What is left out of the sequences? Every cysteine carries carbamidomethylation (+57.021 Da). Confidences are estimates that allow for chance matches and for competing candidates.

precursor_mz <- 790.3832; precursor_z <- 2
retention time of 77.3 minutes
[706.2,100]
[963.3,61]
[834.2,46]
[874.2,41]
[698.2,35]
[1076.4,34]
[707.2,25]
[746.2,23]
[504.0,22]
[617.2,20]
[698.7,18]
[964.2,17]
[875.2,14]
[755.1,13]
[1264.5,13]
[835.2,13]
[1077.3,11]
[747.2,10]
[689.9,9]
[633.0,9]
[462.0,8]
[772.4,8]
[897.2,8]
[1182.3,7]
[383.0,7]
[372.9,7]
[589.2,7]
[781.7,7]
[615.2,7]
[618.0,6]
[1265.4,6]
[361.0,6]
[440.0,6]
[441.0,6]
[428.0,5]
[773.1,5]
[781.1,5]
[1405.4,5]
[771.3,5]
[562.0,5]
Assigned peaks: 361.0 y3, 372.9 b4, 462.0 y4, 504.0 b5, 589.2 a6, 617.2 b6, 618.0 b6 M+1, 633.0 y11(2+), 698.2 y12(2+), 706.2 y6, 707.2 y6 M+1, 746.2 b7, 747.2 b7 M+1, 755.1 y13(2+), 781.1 parent-H2O(2+), 834.2 y7, 835.2 y7 M+1, 874.2 b8, 875.2 b8 M+1, 963.3 y8, 964.2 y8 M+1, 1076.4 y9, 1077.3 y9 M+1, 1264.5 y11, 1265.4 y11 M+1, 1405.4 b13
Ranking:
- AIMGMIEQPFTGER [0.99]
Modifications: none; Chemical formula: C68H110N18O21S2; Calculated mass: 1578.7534 Da; Error: -1.0 ppm; Backbone bonds with an ion: 11 of 13; Observed mass: 1578.752 Da; Order taken from the database: P9-F10, G12-E13

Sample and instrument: The sample is from Rhizobium cf. leguminosarum. Experimental condition: material: whole cell lysate; treatment: sulfoquinovose. Peptides were generated by digestion with trypsin. Acquisition: CID on LTQ Orbitrap Elite. Fragment m/z values are accurate only to about 0.5.